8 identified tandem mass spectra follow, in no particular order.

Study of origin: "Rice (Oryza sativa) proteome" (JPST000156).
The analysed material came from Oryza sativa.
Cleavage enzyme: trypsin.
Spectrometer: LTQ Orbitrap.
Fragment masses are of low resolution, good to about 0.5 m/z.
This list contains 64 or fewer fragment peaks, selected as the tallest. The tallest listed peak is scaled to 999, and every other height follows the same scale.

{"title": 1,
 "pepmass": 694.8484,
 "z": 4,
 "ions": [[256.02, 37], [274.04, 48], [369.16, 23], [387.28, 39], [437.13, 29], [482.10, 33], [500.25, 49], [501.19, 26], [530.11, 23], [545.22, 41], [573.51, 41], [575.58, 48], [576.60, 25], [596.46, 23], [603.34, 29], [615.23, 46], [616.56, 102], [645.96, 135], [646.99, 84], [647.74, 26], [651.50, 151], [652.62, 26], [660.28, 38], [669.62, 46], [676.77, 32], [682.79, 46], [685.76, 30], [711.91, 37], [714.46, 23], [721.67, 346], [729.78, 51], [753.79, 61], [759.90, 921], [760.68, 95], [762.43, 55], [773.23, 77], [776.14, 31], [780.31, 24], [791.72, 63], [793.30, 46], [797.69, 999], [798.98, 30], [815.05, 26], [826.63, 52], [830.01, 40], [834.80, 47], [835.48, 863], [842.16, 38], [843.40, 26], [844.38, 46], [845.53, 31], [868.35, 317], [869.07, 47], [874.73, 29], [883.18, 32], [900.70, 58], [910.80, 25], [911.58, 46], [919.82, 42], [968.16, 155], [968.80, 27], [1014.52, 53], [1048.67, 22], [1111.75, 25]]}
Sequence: SSVLLDVKPWDDETDMTKLEEAVR [very strong]
Chemical formula: C120H194N30O43S; Explained intensity: 65%; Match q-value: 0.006
Annotation:
b4-H2O: 369.16
b4: 387.28
b5: 500.25
y5: 603.34
b6: 615.23
y16^3: 645.96
b7: 714.46
y18^3: 721.67
y19^3: 759.90
y20^3: 797.69
y21^3 or b22^3: 835.48
y7: 844.38
y7 13C: 845.53
y22^3 or b23^3: 868.35
y16^2: 968.16

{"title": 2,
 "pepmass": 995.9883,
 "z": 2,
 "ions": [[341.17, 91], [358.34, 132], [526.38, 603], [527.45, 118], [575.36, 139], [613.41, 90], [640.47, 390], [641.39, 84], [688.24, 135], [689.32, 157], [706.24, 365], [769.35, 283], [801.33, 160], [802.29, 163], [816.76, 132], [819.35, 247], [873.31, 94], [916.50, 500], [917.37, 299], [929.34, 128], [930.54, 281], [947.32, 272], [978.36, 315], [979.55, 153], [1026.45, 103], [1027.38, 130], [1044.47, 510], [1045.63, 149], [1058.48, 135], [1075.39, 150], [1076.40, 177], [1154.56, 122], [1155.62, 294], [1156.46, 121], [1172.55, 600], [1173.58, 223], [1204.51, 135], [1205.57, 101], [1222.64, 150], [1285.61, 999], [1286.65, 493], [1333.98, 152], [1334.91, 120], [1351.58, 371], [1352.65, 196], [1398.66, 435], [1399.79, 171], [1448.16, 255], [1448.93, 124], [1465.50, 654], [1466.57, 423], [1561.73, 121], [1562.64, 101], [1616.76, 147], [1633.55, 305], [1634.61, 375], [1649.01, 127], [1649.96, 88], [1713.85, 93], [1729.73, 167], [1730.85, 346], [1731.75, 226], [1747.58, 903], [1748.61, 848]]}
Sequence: MPNSYILQQFENPANPK [very strong]
Chemical formula: C89H135N23O27S; Explained intensity: 65%; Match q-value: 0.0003
Annotation:
y3-NH3: 341.17
y5: 526.38
y5 13C: 527.45
y6: 640.47
y6 13C: 641.39
b6-H2O: 688.24
b6-NH3: 689.32
b6: 706.24
y7: 769.35
b7-H2O: 801.33
b7-NH3: 802.29
b7: 819.35
y8: 916.50
y8 13C: 917.37
b8-H2O: 929.34
y16^2: 930.54
b8: 947.32
y9-H2O: 1026.45
y9: 1044.47
y9 13C: 1045.63
b9-NH3: 1058.48
b9: 1075.39
y10-H2O: 1154.56
y10: 1172.55
y10 13C: 1173.58
b10-H2O: 1204.51
b10-H2O 13C: 1205.57
b10: 1222.64
y11: 1285.61
y11 13C: 1286.65
b11: 1351.58
b11 13C: 1352.65
y12: 1398.66
y12 13C: 1399.79
b12: 1465.50
b12 13C: 1466.57
y13: 1561.73
b14-NH3: 1616.76
b15-H2O: 1729.73

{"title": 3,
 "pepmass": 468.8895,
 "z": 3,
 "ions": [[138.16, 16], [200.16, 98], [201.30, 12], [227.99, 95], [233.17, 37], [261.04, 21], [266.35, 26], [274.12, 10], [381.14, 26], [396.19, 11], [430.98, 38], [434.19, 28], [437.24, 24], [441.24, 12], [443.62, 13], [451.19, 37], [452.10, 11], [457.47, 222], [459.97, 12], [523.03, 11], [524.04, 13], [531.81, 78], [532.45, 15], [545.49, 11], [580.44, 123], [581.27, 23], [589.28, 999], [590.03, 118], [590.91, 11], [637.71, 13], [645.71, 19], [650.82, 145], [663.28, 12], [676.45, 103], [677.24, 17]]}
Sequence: NLDDSVDDDKLR [strong]
Chemical formula: C56H93N17O25; Explained intensity: 59%; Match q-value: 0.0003
Annotation:
a2: 200.16
b2: 227.99
y4^2: 266.35
y6^2: 381.14
y9^2: 531.81
y10-H2O^2: 580.44
y10^2: 589.28

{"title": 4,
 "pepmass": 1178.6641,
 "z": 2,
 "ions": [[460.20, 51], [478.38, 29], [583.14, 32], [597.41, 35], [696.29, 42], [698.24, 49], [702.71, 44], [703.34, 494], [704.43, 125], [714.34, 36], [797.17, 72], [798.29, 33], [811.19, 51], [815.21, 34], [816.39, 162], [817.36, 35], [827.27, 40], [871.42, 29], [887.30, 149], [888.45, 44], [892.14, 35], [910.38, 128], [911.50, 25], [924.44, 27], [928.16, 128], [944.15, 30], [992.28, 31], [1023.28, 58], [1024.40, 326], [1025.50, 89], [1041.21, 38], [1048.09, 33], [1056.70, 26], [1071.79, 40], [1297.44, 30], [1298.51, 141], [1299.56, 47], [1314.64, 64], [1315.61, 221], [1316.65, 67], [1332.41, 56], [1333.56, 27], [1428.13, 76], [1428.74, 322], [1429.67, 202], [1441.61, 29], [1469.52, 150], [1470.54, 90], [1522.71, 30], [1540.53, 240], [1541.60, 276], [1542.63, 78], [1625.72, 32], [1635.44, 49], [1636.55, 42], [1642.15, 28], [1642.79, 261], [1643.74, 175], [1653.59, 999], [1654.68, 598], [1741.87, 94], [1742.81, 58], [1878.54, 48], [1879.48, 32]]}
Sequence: LTSAELVTLLQYHALPQYAPK [very strong]
Chemical formula: C110H174N26O31; Explained intensity: 86%; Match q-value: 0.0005
Annotation:
y4-H2O: 460.20
b7-H2O: 696.29
y6: 703.34
y6 13C: 704.43
b7: 714.34
b8-H2O: 797.17
b8: 815.21
y7: 816.39
y7 13C: 817.36
y15^2: 871.42
y8: 887.30
y8 13C: 888.45
b9-H2O: 910.38
b9-H2O 13C: 911.50
y16^2 or b9: 928.16
y9: 1024.40
y9 13C: 1025.50
y11-H2O: 1297.44
y11-NH3: 1298.51
y11-NH3 13C: 1299.56
b12-H2O: 1314.64
y11 or b12-NH3: 1315.61
b12: 1332.41
b12 13C: 1333.56
y12: 1428.74
y12 13C: 1429.67
a13: 1441.61
b13: 1469.52
b13 13C: 1470.54
b14-H2O: 1522.71
b14: 1540.53
y13: 1541.60
y13 13C: 1542.63
y14: 1642.79
y14 13C: 1643.74
b15: 1653.59
b15 13C: 1654.68
y15: 1741.87
y15 13C: 1742.81

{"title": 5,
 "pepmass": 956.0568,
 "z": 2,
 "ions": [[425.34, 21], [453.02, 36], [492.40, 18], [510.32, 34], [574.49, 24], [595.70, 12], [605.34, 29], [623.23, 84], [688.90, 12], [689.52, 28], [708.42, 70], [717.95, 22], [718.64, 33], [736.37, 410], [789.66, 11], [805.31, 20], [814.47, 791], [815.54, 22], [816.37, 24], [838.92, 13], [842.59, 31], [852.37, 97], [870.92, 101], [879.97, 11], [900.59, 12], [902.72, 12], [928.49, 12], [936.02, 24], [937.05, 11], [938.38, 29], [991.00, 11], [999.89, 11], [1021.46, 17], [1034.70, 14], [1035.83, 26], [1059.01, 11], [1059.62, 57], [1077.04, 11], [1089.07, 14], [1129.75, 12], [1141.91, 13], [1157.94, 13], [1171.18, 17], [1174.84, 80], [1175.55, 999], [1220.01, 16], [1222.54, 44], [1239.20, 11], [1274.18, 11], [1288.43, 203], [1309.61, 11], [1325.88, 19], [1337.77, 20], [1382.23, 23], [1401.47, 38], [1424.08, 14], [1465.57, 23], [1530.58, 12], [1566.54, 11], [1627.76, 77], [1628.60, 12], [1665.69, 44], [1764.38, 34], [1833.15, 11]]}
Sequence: GLLPELLPLLYDQTVVK [very strong]
Chemical formula: C91H151N19O25; Explained intensity: 79%; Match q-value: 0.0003
Annotation:
b5: 510.32
y5: 574.49
b6-H2O: 605.34
b6: 623.23
y6: 689.52
a7: 708.42
b7: 736.37
y14^2: 814.47
b8-NH3: 816.37
y7: 852.37
y15^2: 870.92
b10: 1059.62
y10: 1175.55
b11: 1222.54
y11: 1288.43
b12: 1337.77
b13: 1465.57
y14: 1627.76
y14 13C: 1628.60
b15: 1665.69

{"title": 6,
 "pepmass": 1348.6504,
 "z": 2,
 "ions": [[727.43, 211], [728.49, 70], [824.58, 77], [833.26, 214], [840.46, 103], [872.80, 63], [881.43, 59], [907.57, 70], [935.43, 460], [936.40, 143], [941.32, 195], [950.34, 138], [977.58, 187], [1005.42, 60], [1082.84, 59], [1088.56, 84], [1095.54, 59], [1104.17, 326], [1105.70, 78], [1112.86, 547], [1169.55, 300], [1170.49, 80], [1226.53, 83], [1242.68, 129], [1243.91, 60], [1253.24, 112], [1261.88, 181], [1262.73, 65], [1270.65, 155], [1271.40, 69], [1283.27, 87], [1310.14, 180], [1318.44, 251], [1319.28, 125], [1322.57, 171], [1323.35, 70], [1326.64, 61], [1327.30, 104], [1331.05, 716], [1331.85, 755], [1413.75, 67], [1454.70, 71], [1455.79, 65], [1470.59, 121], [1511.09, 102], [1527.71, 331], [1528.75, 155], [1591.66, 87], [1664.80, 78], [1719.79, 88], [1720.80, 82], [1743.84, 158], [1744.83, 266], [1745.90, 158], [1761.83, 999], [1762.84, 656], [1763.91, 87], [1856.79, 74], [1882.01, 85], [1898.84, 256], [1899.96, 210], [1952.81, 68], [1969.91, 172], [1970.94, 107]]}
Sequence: GVAMNPVEHPHGGGNHQHIGHASTVR [very strong]
Chemical formula: C113H174N42O34S; Explained intensity: 64%; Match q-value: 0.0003
Annotation:
y7: 727.43
y7 13C: 728.49
y8: 840.46
y17^2: 881.43
a9: 907.57
b9: 935.43
b9 13C: 936.40
y9: 977.58
y10-NH3: 1088.56
y10: 1105.70
y21^2: 1112.86
b11: 1169.55
b11 13C: 1170.49
b12: 1226.53
y11: 1242.68
b25^2 or y24-H2O^2: 1261.88
y24^2: 1270.65
b14-H2O: 1322.57
y13: 1413.75
b15: 1454.70
b15 13C: 1455.79
y14: 1470.59
y15: 1527.71
y15 13C: 1528.75
b16: 1591.66
y16: 1664.80
b17: 1719.79
b17 13C: 1720.80
y17-H2O: 1743.84
y17-NH3: 1744.83
y17-NH3 13C: 1745.90
y17: 1761.83
y17 13C: 1762.84
b18: 1856.79
y18: 1898.84
y18 13C: 1899.96
b19-NH3: 1952.81
b19: 1969.91
b19 13C: 1970.94

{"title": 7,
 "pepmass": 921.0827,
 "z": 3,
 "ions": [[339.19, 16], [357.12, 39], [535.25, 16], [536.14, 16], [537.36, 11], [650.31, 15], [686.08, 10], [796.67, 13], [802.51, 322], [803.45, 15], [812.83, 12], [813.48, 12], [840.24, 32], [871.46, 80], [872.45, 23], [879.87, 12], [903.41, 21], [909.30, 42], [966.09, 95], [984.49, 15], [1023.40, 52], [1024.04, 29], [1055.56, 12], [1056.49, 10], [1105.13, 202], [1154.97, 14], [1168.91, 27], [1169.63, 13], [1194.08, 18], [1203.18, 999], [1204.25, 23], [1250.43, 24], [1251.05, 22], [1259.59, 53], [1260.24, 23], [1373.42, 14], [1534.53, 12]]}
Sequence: QDIPVYDGSWTEWEALPDHDYPK [strong]
Chemical formula: C127H173N29O41; Explained intensity: 79%; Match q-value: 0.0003
Annotation:
b3: 357.12
y20^3: 802.51
y21^3: 840.24
y7: 871.46
y7 13C: 872.45
y16^2: 966.09
y17^2: 1023.40
y18^2: 1105.13
b20-H2O^2: 1168.91
y20^2: 1203.18

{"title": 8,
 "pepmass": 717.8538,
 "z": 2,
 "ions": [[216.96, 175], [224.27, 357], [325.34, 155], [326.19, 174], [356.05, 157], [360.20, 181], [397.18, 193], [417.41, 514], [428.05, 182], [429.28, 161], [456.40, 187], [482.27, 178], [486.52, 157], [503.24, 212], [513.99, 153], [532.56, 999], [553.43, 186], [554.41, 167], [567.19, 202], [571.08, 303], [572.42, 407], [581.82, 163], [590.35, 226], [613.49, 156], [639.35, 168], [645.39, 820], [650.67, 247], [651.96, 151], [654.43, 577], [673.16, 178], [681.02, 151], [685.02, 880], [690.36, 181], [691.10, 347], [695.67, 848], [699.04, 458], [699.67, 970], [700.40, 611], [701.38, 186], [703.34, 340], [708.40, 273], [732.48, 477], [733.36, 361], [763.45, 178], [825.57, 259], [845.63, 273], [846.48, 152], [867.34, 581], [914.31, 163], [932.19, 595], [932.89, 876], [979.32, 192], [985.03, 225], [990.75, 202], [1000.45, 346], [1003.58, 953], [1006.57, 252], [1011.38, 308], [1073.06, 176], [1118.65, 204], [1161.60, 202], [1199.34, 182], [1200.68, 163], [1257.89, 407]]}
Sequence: SGESAASISLDELR [very strong]
Chemical formula: C58H99N17O25; Explained intensity: 26%; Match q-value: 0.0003
Annotation:
y3: 417.41
b6: 503.24
y4: 532.56
b7: 590.35
y5: 645.39
b8: 703.34
y6: 732.48
y7: 845.63
y7 13C: 846.48
b11-H2O: 1000.45
y9: 1003.58
y11: 1161.60